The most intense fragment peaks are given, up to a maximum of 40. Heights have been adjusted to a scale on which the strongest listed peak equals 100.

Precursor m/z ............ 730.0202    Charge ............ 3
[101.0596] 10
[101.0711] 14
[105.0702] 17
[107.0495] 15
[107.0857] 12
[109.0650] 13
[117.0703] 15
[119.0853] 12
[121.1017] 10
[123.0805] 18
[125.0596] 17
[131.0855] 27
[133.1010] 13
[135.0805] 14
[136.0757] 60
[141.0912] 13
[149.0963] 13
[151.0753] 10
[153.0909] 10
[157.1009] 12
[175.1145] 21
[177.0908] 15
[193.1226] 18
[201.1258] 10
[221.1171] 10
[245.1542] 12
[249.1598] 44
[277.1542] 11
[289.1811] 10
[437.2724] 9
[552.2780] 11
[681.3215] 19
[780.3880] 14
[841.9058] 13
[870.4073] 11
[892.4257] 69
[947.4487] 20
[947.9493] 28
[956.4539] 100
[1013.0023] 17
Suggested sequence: YLQTIRPFC(cam)NDVETFER [good]
PTMs: carbamidomethylation on C9; Chemical formula: C97H146N26O30S; Error: -1.4 ppm; Share of listed intensity explained: 53%; Cleavages seen: 7 of 16; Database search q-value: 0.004; From protein: Carnitine O-acetyltransferase, mitochondrial (CAT2, P32796); Residues: 89-105; Measured neutral mass: 2187.039 Da; Residues the ladder does not order: I5-D11, T14-R17
Peak identities:
101.0711: imm(Q)
136.0757: imm(Y)
249.1598: a2
277.1542: b2
552.2780: y4
681.3215: y5
780.3880: y6
841.9058: y13²⁺
892.4257: y14²⁺
947.4487: y15-H2O²⁺
947.9493: y15-NH3²⁺
956.4539: y15²⁺
1013.0023: y16²⁺

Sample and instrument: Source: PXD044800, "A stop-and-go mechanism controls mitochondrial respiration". Taxonomy: Saccharomyces cerevisiae. The study asks how assembly of respiratory complex IV and ATP synthase (complex V) is coordinated in yeast mitochondria, identifying the protein Mra1 as a brake on complex IV assembly. Mitochondria from wild-type and knockout yeast were analysed by complexome profiling (blue-native gel slices) and by differential label-free proteomics of triplicate mitochondrial preparations. Recorded for this sample: material: mitochondria. Proteolysis: trypsin. Acquired on Orbitrap Exploris 480.